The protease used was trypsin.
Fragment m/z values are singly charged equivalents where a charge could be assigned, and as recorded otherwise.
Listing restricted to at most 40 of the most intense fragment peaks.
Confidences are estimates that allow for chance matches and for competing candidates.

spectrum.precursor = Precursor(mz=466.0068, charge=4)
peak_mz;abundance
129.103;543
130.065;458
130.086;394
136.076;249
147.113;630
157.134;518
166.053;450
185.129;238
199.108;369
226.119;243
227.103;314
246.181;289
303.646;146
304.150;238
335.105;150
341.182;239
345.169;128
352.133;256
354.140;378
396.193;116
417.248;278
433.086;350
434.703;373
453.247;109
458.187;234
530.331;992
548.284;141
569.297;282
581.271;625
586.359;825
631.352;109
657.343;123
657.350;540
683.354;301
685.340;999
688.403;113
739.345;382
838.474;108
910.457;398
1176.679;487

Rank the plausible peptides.
#1 YLRDHPQINIDHIVK (99%)

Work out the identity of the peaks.
147.113 is y1, 246.181 is y2, 838.474 is y7, 1176.679 is y10, 548.284 is b4, 685.340 is b5, 910.457 is b7, 569.297 is b9++, 683.354 is b11++, 129.103 is y1-H2O, 130.086 is y1-NH3, 657.350 is a5, 453.247 is internal PQIN, 136.076 is imm(Y)

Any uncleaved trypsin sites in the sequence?
Yes; the enzyme missed 1, after R3.

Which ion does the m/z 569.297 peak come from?
m/z 569.297 is b9++: the first 9 residues (YLRDHPQIN), charge 2+.

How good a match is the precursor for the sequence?
The calculated m/z is 466.0074, so the error is -1.4 ppm.